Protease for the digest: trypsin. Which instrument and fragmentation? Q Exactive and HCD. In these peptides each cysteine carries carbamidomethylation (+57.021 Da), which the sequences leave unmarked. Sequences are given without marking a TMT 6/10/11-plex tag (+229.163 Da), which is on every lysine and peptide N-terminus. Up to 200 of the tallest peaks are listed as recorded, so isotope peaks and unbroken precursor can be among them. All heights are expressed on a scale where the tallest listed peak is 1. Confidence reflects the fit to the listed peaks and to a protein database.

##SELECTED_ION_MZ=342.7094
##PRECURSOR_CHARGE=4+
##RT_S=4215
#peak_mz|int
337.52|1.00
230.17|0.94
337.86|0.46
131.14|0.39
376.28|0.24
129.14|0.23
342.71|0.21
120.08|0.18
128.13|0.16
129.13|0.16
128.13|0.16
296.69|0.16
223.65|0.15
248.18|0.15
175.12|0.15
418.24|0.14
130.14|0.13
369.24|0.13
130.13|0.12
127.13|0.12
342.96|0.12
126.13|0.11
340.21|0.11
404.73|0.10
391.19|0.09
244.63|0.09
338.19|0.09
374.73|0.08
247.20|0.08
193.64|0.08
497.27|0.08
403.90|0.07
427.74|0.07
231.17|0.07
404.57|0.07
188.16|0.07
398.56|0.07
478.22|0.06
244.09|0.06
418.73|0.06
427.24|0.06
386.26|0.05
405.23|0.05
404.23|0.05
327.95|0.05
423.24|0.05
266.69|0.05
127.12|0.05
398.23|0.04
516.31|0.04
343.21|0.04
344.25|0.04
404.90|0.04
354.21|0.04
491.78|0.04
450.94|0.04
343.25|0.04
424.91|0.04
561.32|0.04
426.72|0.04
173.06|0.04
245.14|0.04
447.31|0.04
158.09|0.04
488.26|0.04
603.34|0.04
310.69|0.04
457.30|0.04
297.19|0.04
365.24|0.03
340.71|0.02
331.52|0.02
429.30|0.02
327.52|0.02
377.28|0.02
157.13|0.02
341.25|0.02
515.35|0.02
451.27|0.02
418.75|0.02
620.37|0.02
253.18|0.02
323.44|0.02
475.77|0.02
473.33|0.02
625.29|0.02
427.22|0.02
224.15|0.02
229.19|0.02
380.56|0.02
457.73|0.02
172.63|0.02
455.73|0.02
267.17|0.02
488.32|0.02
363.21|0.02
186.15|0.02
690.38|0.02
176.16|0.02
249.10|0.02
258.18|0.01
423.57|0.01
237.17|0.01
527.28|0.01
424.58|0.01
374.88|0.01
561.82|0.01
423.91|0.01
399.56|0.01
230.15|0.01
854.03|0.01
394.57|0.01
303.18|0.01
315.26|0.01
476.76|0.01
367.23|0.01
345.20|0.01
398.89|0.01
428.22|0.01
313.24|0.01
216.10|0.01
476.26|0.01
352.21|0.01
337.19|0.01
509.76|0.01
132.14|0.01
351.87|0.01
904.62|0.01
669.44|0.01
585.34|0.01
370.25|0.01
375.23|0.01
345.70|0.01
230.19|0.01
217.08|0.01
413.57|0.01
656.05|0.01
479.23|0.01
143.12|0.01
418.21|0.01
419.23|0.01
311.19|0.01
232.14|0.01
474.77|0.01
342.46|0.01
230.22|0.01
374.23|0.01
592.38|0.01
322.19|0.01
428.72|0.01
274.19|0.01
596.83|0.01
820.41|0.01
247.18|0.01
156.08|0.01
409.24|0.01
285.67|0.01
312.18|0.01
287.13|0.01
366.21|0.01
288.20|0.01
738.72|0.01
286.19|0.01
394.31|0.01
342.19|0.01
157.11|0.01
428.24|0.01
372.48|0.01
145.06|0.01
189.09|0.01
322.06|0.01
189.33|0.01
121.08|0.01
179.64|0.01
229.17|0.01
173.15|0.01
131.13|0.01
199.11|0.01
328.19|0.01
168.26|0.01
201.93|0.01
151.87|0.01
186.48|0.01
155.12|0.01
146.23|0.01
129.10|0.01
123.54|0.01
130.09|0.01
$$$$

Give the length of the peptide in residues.
A total of 7 residues.

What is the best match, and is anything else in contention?
RFSSERK
Match probability: 0.99

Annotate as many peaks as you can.
120.08 F immonium, 121.08 F immonium iso1, 126.13 reporter ion, 127.12 reporter ion, 127.13 reporter ion, 128.13 reporter ion, 128.13 reporter ion, 129.13 reporter ion, 129.14 reporter ion, 130.13 reporter ion, 130.14 reporter ion, 131.13 reporter ion, 131.14 reporter ion, 132.14 reporter ion iso1, 193.64 b1++, 230.17 tag ion, 231.17 tag ion iso1, 258.18 y2-NH3++, 266.69 y2++, 310.69 b3++, 311.19 b3++ iso1, 328.19 y6+++, 331.52 b6+++, 342.71 parent++++, 342.96 parent++++ iso1, 343.21 parent++++ iso2, 345.20 b4-H2O++, 345.70 b4-H2O++ iso1, 354.21 b4++, 366.21 y4-NH3++, 374.73 y4++, 375.23 y4++ iso1, 376.28 y1, 377.28 y1 iso1, 409.24 y5-H2O++, 418.24 y5++, 418.73 b5++, 419.23 b5++ iso1, 488.26 b6-NH3++, 491.78 y6++, 515.35 y2-NH3, 516.31 b2-NH3, 592.38 a3, 603.34 b3-NH3, 620.37 b3, 690.38 b4-NH3